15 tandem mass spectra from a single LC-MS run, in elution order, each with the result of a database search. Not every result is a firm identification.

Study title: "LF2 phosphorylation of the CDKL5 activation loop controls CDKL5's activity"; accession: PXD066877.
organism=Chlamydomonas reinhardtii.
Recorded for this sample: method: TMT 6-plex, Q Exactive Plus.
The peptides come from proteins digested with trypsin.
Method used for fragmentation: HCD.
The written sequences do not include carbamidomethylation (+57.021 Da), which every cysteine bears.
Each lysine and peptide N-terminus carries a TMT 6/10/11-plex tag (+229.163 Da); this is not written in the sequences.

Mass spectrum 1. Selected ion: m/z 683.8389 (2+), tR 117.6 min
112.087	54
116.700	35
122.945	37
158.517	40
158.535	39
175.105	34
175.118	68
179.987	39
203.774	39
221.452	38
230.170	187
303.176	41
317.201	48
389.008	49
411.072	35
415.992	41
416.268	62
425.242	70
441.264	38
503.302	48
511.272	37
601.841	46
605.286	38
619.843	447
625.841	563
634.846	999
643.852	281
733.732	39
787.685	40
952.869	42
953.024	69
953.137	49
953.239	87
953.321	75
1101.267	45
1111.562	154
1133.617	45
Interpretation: SVSVS[Phospho]SHAQR, 55%; SVSVSS[Phospho]HAQR, 40%
Positional isomers that this scan does not fully resolve.
Fragment ions for the first candidate: 634.85 -> precursor-H3PO4++; 230.17 -> whole tag; 175.12 -> y1; 416.27 -> b2; 112.09 -> Imm-R-NH3; 503.30 -> b3; 317.20 -> b1; 303.18 -> y2; 511.27 -> y4

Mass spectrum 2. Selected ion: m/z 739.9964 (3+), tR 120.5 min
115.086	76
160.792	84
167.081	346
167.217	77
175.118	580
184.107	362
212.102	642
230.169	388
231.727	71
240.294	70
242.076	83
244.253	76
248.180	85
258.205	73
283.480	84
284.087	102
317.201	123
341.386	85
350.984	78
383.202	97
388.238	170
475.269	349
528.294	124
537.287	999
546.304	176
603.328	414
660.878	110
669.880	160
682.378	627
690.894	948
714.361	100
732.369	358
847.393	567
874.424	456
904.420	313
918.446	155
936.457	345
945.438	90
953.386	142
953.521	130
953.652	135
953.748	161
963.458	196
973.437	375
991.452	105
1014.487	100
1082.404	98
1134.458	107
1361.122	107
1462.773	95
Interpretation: SASAGEDGSPNPNTS[Phospho]PQHR, 65%; SASAGEDGS[Phospho]PNPNTSPQHR, 25%; SASAGEDGSPNPNT[Phospho]SPQHR, 5%
Positional isomers that this scan does not fully resolve.
Fragment ions for the first candidate: 537.29 -> y4; 212.10 -> PN internal; 175.12 -> y1; 847.39 -> b7; 603.33 -> b5; 230.17 -> whole tag; 973.44 -> b9-H2O; 184.11 -> PN-CO internal; 732.37 -> b6; 475.27 -> b3; 904.42 -> b8; 963.46 -> a9; 546.30 -> b4; 388.24 -> b2; 918.45 -> y8-H3PO4; 528.29 -> b4-H2O; 317.20 -> b1; 991.45 -> b9; 714.36 -> b6-H2O

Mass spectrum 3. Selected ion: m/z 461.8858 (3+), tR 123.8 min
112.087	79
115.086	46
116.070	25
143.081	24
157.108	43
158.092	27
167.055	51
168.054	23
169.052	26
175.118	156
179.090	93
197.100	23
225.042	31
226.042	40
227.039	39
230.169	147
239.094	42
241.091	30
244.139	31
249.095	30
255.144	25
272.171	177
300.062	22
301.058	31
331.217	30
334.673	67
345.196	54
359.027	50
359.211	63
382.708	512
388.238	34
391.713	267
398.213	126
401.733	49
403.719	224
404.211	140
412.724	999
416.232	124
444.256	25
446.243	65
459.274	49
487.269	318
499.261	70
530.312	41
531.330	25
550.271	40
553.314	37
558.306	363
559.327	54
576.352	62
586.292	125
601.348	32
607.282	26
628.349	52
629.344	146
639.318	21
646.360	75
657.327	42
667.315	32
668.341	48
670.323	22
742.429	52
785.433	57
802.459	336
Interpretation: DAAAAASTGS[Phospho]PR, 95%
Modifications: phosphorylation on S10
Theoretical neutral mass: 1382.6394 Da
Matched intensity: 35%
Fragment ions: 558.31 -> b4; 487.27 -> b3; 272.17 -> y2; 175.12 -> y1; 230.17 -> whole tag; 629.34 -> b5; 398.21 -> y4-H3PO4; 586.29 -> y6-H3PO4; 416.23 -> b2; 112.09 -> Imm-R-NH3; 499.26 -> y5-H3PO4; 345.20 -> b1; 459.27 -> a3; 157.11 -> y1-H2O; 657.33 -> y7-H3PO4; 530.31 -> a4; 388.24 -> a2; 601.35 -> a5; 158.09 -> y1-NH3; 255.14 -> y2-NH3

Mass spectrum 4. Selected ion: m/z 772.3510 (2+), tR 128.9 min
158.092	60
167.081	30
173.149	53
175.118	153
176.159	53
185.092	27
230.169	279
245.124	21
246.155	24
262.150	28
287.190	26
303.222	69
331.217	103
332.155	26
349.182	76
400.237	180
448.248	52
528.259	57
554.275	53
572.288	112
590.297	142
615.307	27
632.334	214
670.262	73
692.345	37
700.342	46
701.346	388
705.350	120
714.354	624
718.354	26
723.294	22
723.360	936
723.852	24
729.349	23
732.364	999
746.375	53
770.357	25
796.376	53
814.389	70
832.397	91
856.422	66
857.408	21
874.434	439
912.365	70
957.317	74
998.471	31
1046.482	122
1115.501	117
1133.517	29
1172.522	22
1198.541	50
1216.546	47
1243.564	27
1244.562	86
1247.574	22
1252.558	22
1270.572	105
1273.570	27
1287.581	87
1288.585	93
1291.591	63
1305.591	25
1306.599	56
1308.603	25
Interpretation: TS[Phospho]GDQNPSVSSR, 98%
Modifications: phosphorylation on S2
Theoretical neutral mass: 1542.6878 Da
Matched intensity: 49%
Fragment ions: 723.36 -> precursor-H3PO4++; 874.43 -> y8; 230.17 -> whole tag; 632.33 -> y6; 400.24 -> b2-H3PO4; 175.12 -> y1; 1046.48 -> y10; 1115.50 -> y11-H3PO4; 572.29 -> b4-H3PO4; 331.22 -> b1; 349.18 -> y3; 670.26 -> b4; 912.37 -> b6; 814.39 -> b6-H3PO4; 303.22 -> a1; 856.42 -> y8-H2O; 158.09 -> y1-NH3; 746.38 -> y7; 448.25 -> y4; 700.34 -> b5-H3PO4; 998.47 -> b8-H3PO4; 167.08 -> PS-H2O internal; 262.15 -> y2; 185.09 -> PS internal; 615.31 -> y6-NH3; 332.16 -> y3-NH3; 729.35 -> y7-NH3; 245.12 -> y2-NH3; 857.41 -> y8-NH3

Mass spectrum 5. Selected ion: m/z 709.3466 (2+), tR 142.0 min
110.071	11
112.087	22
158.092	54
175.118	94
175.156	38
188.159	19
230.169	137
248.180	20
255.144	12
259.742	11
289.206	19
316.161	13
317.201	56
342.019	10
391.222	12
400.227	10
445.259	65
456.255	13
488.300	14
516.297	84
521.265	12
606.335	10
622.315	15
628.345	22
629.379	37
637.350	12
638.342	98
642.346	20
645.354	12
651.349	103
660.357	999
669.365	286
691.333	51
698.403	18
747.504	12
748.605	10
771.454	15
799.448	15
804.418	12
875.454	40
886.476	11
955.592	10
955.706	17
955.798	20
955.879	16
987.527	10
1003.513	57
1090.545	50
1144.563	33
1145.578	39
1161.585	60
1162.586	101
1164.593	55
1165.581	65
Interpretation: SQAIS[Phospho]TSTGTR, 98%
Modifications: phosphorylation on S5
Theoretical neutral mass: 1416.6813 Da
Matched intensity: 60%
Fragment ions: 660.36 -> precursor-H3PO4++; 230.17 -> whole tag; 175.12 -> y1; 516.30 -> b3; 445.26 -> b2; 1003.51 -> y10-H3PO4; 317.20 -> b1; 158.09 -> y1-NH3; 691.33 -> y7-H3PO4; 875.45 -> y9-H3PO4; 629.38 -> b4; 112.09 -> Imm-R-NH3; 289.21 -> a1; 698.40 -> b5-H3PO4; 622.32 -> y6; 799.45 -> b6-H3PO4; 488.30 -> a3; 316.16 -> y3-NH3; 804.42 -> y8-H3PO4; 521.27 -> y5; 886.48 -> b7-H3PO4; 987.53 -> b8-H3PO4

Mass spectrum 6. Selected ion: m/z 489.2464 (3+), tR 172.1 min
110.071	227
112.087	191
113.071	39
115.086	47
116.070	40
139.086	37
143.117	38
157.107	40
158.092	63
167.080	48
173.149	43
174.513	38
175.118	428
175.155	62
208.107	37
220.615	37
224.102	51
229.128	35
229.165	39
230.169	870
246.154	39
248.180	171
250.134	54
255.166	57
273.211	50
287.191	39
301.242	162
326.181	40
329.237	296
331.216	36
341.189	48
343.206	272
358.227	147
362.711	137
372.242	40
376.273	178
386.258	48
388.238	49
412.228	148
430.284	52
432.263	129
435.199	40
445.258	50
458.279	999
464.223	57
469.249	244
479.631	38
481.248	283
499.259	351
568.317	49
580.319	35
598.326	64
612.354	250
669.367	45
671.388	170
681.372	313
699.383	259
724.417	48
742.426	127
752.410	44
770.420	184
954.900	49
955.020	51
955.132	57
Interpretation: VEPGSAVSS[Phospho]PAR, 98%
Modifications: phosphorylation on S9
Theoretical neutral mass: 1464.7177 Da
Matched intensity: 65%
Fragment ions: 458.28 -> b2; 230.17 -> whole tag; 175.12 -> y1; 499.26 -> y5-H3PO4; 681.37 -> b5-H2O; 329.24 -> b1; 343.21 -> y3; 699.38 -> b5; 612.35 -> b4; 112.09 -> Imm-R-NH3; 770.42 -> b6; 671.39 -> a5; 301.24 -> a1; 412.23 -> y4-H3PO4; 742.43 -> a6; 598.33 -> y6-H3PO4; 158.09 -> y1-NH3; 250.13 -> y5-H3PO4++; 430.28 -> a2; 669.37 -> y7-H3PO4; 752.41 -> b6-H2O; 326.18 -> y3-NH3; 157.11 -> y1-H2O; 246.15 -> y2; 229.13 -> y2-NH3

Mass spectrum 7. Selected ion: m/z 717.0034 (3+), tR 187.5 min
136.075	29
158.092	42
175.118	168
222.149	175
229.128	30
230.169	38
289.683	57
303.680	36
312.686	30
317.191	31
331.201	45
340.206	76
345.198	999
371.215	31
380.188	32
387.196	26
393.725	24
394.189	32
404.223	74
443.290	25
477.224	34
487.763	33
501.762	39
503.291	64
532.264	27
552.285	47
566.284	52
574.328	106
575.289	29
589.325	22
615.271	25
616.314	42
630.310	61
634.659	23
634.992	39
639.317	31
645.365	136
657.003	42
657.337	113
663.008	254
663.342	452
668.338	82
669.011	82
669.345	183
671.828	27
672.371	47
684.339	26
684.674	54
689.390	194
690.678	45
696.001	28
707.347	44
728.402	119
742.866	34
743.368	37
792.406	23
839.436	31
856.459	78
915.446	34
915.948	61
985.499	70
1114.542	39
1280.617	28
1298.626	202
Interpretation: GRYT[Phospho]PSEEQM[Oxidation]AAVSAAR, 99%
Modifications: phosphorylation on T4 and oxidation on M10
Theoretical neutral mass: 2147.9874 Da
Matched intensity: 59%
Fragment ions: 345.20 -> b4-H3PO4++; 1298.63 -> y13-CH4SO; 689.39 -> b4-H3PO4; 222.15 -> b2++; 175.12 -> y1; 645.37 -> y7; 728.40 -> y8-CH4SO; 574.33 -> y6; 856.46 -> y9-CH4SO; 404.22 -> y4; 985.50 -> y10-CH4SO; 503.29 -> y5; 630.31 -> b9-H3PO4++; 684.67 -> precursor-H3PO4+++ isotope; 566.28 -> b8-H3PO4++; 158.09 -> y1-NH3; 1114.54 -> y11-CH4SO; 501.76 -> b7-H3PO4++; 230.17 -> whole tag; 303.68 -> b3++; 477.22 -> b6-H2O++; 394.19 -> b4++; 317.19 -> y3; 229.13 -> y2-NH3; 136.08 -> Imm-Y; 684.34 -> precursor-H3PO4+++; 387.20 -> y4-NH3; 615.27 -> b8++; 443.29 -> b2; 393.73 -> b5-H3PO4++; 792.41 -> y8; 589.33 -> b3-NH3

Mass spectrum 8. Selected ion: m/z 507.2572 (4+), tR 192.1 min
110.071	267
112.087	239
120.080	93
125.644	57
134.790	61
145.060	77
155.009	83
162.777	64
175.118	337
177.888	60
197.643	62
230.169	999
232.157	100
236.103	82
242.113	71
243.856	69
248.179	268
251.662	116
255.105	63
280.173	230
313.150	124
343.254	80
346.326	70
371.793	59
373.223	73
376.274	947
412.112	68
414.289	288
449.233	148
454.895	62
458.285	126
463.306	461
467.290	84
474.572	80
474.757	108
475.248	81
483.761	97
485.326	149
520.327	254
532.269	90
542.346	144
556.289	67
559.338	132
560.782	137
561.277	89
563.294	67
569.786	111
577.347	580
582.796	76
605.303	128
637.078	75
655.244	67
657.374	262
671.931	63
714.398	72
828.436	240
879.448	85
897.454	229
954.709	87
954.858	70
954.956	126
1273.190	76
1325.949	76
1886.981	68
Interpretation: IAAGDGNS[Phospho]PSGAAAGGSK, 95%
Modifications: phosphorylation on S8
Theoretical neutral mass: 2024.9934 Da
Matched intensity: 56%
Fragment ions: 230.17 -> whole tag; 376.27 -> y1; 577.35 -> y4; 463.31 -> y2; 414.29 -> b2; 657.37 -> b5; 520.33 -> y3; 828.44 -> b7; 280.17 -> y4-H2O++; 897.45 -> b8-H3PO4; 485.33 -> b3; 542.35 -> b4; 559.34 -> y4-H2O; 313.15 -> PSGA internal; 251.66 -> y3-H2O++; 232.16 -> y2++; 343.25 -> b1; 145.06 -> SG internal; 714.40 -> b6; 242.11 -> PSG internal

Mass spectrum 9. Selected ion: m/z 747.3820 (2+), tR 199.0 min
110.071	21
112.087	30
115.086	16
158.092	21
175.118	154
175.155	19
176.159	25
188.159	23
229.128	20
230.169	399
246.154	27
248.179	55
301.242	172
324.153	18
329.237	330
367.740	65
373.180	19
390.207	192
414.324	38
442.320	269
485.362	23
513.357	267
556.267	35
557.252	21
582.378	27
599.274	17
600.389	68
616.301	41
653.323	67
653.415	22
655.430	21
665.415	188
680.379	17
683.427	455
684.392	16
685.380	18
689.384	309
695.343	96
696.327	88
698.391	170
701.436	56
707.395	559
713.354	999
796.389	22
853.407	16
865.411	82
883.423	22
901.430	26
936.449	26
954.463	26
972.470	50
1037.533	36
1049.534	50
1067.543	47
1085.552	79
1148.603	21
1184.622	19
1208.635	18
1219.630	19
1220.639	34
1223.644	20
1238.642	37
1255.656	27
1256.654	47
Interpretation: VLAST[Phospho]PPEGSAR, 99%
Modifications: phosphorylation on T5
Theoretical neutral mass: 1492.7490 Da
Matched intensity: 65%
Fragment ions: 713.35 -> y7; 683.43 -> b5-H3PO4; 230.17 -> whole tag; 329.24 -> b1; 442.32 -> b2; 513.36 -> b3; 390.21 -> y4; 301.24 -> a1; 698.39 -> precursor-H3PO4++; 175.12 -> y1; 695.34 -> y7-H2O; 696.33 -> y7-NH3; 600.39 -> b4; 1067.54 -> y11-H3PO4; 616.30 -> y6; 414.32 -> a2; 112.09 -> Imm-R-NH3; 246.15 -> y2; 582.38 -> b4-H2O; 954.46 -> y10-H3PO4; 485.36 -> a3; 796.39 -> y8-H3PO4; 883.42 -> y9-H3PO4; 158.09 -> y1-NH3; 229.13 -> y2-NH3; 373.18 -> y4-NH3; 324.15 -> PPE internal; 599.27 -> y6-NH3

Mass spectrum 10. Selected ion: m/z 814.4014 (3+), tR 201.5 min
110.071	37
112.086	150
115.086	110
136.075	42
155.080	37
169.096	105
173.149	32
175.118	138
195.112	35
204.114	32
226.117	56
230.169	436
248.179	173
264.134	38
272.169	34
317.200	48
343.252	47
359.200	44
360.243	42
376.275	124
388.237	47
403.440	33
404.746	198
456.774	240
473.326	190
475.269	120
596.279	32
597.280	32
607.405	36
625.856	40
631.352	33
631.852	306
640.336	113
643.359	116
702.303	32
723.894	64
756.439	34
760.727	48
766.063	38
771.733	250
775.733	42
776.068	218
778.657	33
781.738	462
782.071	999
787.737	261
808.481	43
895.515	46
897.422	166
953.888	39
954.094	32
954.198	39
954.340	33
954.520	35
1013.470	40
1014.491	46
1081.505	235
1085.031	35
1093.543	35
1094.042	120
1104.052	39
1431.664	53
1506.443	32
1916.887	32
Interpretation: SASPALRPPSS[Phospho]PSPCPPSPSR, 85%; SASPALRPPS[Phospho]SPSPCPPSPSR, 10%
Positional isomers that this scan does not fully resolve.
Modifications: phosphorylation on S11
Theoretical neutral mass: 2440.1773 Da
Matched intensity: 56%
Fragment ions for the first candidate: 782.07 -> precursor-H3PO4+++ isotope; 781.74 -> precursor-H3PO4+++; 230.17 -> whole tag; 631.85 -> b11-H3PO4++; 456.77 -> b7++; 1081.51 -> y10; 897.42 -> y8; 112.09 -> Imm-R-NH3; 175.12 -> y1; 475.27 -> b3; 643.36 -> b5; 640.34 -> y6; 723.89 -> b13-H3PO4++; 1431.66 -> y14-H3PO4; 317.20 -> b1; 388.24 -> b2; 895.52 -> b7-NH3; 359.20 -> y3; 360.24 -> a2; 756.44 -> b6

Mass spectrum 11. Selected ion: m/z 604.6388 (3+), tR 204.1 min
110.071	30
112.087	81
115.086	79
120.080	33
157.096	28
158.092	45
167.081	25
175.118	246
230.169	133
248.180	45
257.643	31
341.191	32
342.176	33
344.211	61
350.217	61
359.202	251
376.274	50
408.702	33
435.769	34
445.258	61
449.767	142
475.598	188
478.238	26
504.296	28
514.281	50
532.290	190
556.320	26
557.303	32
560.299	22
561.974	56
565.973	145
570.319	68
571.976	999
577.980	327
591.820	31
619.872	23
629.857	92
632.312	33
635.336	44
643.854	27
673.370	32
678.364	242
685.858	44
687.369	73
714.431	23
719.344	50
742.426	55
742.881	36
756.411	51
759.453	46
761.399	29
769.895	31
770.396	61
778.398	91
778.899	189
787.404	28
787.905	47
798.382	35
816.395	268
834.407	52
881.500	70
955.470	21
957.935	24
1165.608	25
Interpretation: NTSPLRPSGFS[Phospho]PSR, 99%
Modifications: phosphorylation on S11
Theoretical neutral mass: 1810.8930 Da
Matched intensity: 61%
Fragment ions: 571.98 -> precursor-H3PO4+++; 816.40 -> y8-H3PO4; 359.20 -> y3; 175.12 -> y1; 678.36 -> b11-H3PO4++; 532.29 -> b3; 449.77 -> b6++; 230.17 -> whole tag; 112.09 -> Imm-R-NH3; 881.50 -> b6-NH3; 570.32 -> b9++; 445.26 -> b2; 344.21 -> b1; 742.43 -> b5; 719.34 -> y7-H3PO4; 514.28 -> b3-H2O; 158.09 -> y1-NH3; 685.86 -> y13-H3PO4++; 635.34 -> b10-NH3++; 342.18 -> y3-NH3; 408.70 -> y8-H3PO4++; 632.31 -> y6-H3PO4; 120.08 -> Imm-F; 341.19 -> y3-H2O; 591.82 -> y11-H3PO4++; 504.30 -> a3; 643.85 -> b10++; 714.43 -> a5

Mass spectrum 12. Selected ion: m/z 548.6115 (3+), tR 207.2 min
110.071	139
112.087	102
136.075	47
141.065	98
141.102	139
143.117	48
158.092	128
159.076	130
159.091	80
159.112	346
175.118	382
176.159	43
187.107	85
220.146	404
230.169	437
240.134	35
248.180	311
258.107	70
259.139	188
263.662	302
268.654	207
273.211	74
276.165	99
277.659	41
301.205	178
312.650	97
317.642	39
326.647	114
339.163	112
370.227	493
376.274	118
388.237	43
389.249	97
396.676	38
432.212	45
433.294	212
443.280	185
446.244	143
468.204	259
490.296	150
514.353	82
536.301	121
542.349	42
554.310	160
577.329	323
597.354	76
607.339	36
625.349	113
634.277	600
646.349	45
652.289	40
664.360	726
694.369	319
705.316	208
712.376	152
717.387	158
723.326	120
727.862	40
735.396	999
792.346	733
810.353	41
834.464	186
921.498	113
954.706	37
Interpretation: AS[Phospho]PSASVASSTLTR, 99%
Modifications: phosphorylation on S2
Theoretical neutral mass: 1642.8130 Da
Matched intensity: 68%
Fragment ions: 735.40 -> y7; 792.35 -> b6-H2O; 664.36 -> y6; 634.28 -> b4-H2O; 370.23 -> b2-H3PO4; 230.17 -> whole tag; 175.12 -> y1; 159.11 -> SV-CO internal; 577.33 -> y5; 468.20 -> b2; 705.32 -> b5-H2O; 259.14 -> y2-NH3; 834.46 -> y8; 301.21 -> b1; 554.31 -> b4-H3PO4; 717.39 -> y7-H2O; 712.38 -> b6-H3PO4; 490.30 -> y4; 159.08 -> SA internal; 158.09 -> y1-NH3; 723.33 -> b5; 625.35 -> b5-H3PO4; 921.50 -> y9; 112.09 -> Imm-R-NH3; 276.17 -> y2; 141.07 -> SA-H2O internal; 389.25 -> y3; 187.11 -> SV internal; 273.21 -> a1; 646.35 -> y6-H2O; 810.35 -> b6; 652.29 -> b4

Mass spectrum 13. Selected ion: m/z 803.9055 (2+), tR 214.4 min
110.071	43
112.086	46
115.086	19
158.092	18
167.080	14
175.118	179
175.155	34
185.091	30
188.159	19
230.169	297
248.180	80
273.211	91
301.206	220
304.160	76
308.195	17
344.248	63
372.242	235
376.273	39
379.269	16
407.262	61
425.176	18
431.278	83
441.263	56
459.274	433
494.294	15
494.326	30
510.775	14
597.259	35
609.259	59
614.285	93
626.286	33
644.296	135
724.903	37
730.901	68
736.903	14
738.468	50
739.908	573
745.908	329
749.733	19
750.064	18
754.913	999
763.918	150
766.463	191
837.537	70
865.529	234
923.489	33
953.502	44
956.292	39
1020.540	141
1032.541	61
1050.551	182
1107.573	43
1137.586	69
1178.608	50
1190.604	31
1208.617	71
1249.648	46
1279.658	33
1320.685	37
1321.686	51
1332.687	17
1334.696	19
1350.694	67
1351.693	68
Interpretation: AASPPLVPS[Phospho]SSER, 40%; AASPPLVPSSS[Phospho]ER, 35%; AASPPLVPSS[Phospho]SER, 20%
Positional isomers that this scan does not fully resolve.
Fragment ions for the first candidate: 754.91 -> precursor-H3PO4++; 459.27 -> b3; 230.17 -> whole tag; 372.24 -> b2; 865.53 -> b7; 301.21 -> b1; 766.46 -> b6; 1050.55 -> y10-H3PO4; 175.12 -> y1; 644.30 -> y6-H3PO4; 273.21 -> a1; 431.28 -> a3; 304.16 -> y2; 1208.62 -> y12-H3PO4; 837.54 -> a7; 1137.59 -> y11-H3PO4; 344.25 -> a2; 407.26 -> PPLV internal; 441.26 -> b3-H2O; 738.47 -> a6; 112.09 -> Imm-R-NH3; 953.50 -> y9-H3PO4; 185.09 -> SP internal; 1334.70 -> b12-H3PO4; 158.09 -> y1-NH3; 308.20 -> PPL internal; 167.08 -> SP-H2O internal

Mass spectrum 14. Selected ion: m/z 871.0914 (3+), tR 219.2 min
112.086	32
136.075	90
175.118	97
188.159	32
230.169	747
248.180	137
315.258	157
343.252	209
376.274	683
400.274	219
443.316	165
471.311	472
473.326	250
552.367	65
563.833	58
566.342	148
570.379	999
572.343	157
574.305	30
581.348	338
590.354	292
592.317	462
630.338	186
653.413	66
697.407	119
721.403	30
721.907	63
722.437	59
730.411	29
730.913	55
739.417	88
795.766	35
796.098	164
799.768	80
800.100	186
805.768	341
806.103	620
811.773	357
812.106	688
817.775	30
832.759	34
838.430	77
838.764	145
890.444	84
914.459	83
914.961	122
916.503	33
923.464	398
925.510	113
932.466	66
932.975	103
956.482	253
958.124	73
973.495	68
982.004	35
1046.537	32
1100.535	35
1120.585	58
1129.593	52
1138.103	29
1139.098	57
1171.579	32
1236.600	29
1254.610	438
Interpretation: LGAPEGSDGSAT[Phospho]PPRAST[Phospho]PPK, 90%; LGAPEGSDGSAT[Phospho]PPRAS[Phospho]TPPK, 5%
Positional isomers that this scan does not fully resolve.
Modifications: phosphorylation on T12 and phosphorylation on T18
Theoretical neutral mass: 2610.2498 Da
Matched intensity: 48%
Fragment ions for the first candidate: 570.38 -> y3; 230.17 -> whole tag; 376.27 -> y1; 471.31 -> b3; 1254.61 -> b12-H3PO4; 581.35 -> y9-H3PO4++; 956.48 -> b8; 473.33 -> y2; 400.27 -> b2; 343.25 -> b1; 630.34 -> y9++; 443.32 -> a3; 315.26 -> a1; 697.41 -> b5; 838.43 -> y5; 653.41 -> y4-H3PO4; 552.37 -> y3-H2O; 1100.54 -> b10; 112.09 -> Imm-R-NH3; 1171.58 -> b11

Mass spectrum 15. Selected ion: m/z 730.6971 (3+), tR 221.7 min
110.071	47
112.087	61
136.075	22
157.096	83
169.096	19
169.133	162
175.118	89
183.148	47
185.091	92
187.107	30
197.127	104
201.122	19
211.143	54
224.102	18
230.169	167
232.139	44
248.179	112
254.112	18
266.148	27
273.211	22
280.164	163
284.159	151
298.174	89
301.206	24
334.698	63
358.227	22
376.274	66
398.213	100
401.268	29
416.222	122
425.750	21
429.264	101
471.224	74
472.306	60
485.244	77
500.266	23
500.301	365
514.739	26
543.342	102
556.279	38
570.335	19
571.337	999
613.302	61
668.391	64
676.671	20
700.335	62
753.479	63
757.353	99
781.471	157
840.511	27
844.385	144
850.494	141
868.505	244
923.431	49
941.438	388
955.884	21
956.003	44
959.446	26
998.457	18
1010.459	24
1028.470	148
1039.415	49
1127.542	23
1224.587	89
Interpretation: AGAAAPLSPVSPSGSGAS[Phospho]PSGR, 95%
Modifications: phosphorylation on S18
Theoretical neutral mass: 2189.0681 Da
Matched intensity: 90%
Fragment ions: 571.34 -> b5; 941.44 -> y11-H3PO4; 500.30 -> b4; 868.51 -> b8; 230.17 -> whole tag; 280.16 -> PLS-H2O internal; 169.13 -> PV-CO internal; 781.47 -> b7; 284.16 -> SPV internal; 1028.47 -> y12-H3PO4; 844.39 -> y10-H3PO4; 850.49 -> b8-H2O; 416.22 -> y4; 197.13 -> PV internal; 543.34 -> a5; 429.26 -> b3; 398.21 -> y4-H2O; 757.35 -> y9-H3PO4; 185.09 -> SP internal; 175.12 -> y1; 1224.59 -> y14-H3PO4; 298.17 -> PLS internal; 157.10 -> SP-CO internal; 485.24 -> y5-H3PO4; 471.22 -> y11-H3PO4++; 668.39 -> b6; 753.48 -> a7; 700.34 -> y8-H3PO4; 613.30 -> y7-H3PO4; 112.09 -> Imm-R-NH3; 472.31 -> a4; 211.14 -> PL internal; 1039.42 -> y11; 183.15 -> PL-CO internal; 232.14 -> y2; 556.28 -> y6-H3PO4; 187.11 -> VS internal; 401.27 -> a3; 840.51 -> a8; 266.15 -> SPV-H2O internal; 514.74 -> y12-H3PO4++; 301.21 -> b1; 1127.54 -> y13-H3PO4; 273.21 -> a1; 358.23 -> b2; 169.10 -> AP internal; 201.12 -> LS internal